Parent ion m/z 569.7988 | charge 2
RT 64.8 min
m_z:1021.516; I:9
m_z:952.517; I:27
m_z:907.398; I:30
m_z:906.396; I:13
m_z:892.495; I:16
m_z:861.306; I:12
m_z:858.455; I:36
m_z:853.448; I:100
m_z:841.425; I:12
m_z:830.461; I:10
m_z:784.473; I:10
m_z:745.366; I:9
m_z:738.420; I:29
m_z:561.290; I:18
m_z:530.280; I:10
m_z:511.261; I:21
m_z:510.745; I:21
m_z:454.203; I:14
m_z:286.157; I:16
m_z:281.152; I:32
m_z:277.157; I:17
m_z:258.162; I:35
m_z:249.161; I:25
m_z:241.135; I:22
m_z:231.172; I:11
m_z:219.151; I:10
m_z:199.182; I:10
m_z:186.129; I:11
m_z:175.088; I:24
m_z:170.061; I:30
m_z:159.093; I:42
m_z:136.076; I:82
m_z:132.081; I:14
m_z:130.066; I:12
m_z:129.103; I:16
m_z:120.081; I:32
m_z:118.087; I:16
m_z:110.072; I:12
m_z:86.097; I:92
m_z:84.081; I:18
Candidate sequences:
1. WVDSRTIYV (confident)
Calculated monoisotopic mass: 1137.5819 Da | Mass error: +1.0 ppm | Explained intensity: 64% | Backbone bonds with an ion: 6 of 8 | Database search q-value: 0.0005 | Protein: Phospholipid-transporting ATPase IH (ATP11A, P98196) | Protein positions: 20-28 | Protein's organism: Homo sapiens | Order not fixed by the main ion series: S4-T6
Ion assignments: [(118.087, "y1+"), (281.152, "y2+"), (738.420, "y6+"), (853.448, "y7+"), (952.517, "y8+"), (286.157, "b2+"), (745.366, "b6+"), (858.455, "b7+"), (1021.516, "b8+"), (511.261, "b8++"), (841.425, "b7-NH3+"), (258.162, "a2+"), (830.461, "a7+"), (561.290, "precursor-NH3++"), (249.161, "int IY-CO"), (277.157, "int IY"), (86.097, "imm. L/I"), (136.076, "imm. Y"), (159.093, "imm. W")]

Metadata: Sample source (organism): Homo sapiens. Experimental condition: run type: fraction series; strain: SK-N-MC expressing HLA-A*02:01; material: cells; health: Ewing sarcoma; treatment: interferon gamma; dose: 100 IU/mL; time: 24 h; extract: HLA class I peptides (bb7.2 immunoprecipitation); fraction: 1. No digest: the peptides were measured without adding a protease. Instrument used: Orbitrap Fusion. Fragmentation used: HCD.